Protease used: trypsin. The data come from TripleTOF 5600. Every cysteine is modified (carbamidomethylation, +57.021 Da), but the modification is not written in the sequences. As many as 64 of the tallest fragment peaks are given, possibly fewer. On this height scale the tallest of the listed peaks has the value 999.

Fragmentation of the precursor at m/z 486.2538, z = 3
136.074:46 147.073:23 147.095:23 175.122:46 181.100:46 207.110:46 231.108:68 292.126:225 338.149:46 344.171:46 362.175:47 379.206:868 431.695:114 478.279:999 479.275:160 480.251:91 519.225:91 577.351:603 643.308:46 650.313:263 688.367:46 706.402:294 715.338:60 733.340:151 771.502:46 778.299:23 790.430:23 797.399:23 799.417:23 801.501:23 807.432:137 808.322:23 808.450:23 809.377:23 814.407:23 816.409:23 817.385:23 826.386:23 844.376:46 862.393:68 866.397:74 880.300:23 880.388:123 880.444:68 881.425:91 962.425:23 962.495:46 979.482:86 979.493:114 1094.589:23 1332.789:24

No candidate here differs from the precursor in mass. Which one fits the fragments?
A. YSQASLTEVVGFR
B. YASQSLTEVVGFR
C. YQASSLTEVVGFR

Selected: C, YQASSLTEVVGFR. b and y ion matches: 9 for A, 9 for B and 11 for C.

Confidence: 99%
Fragment matches:
136.074,imm. Y
175.122,y1
292.126,b2
362.175,y3-NH3
379.206,y3
478.279,y4
480.251,p-H2O^3+
519.225,b5-H2O
577.351,y5
650.313,b6
688.367,y6-H2O
706.402,y6
733.340,b7-H2O
807.432,y7
862.393,b8-H2O
880.388,b8
979.482,b9
1094.589,y10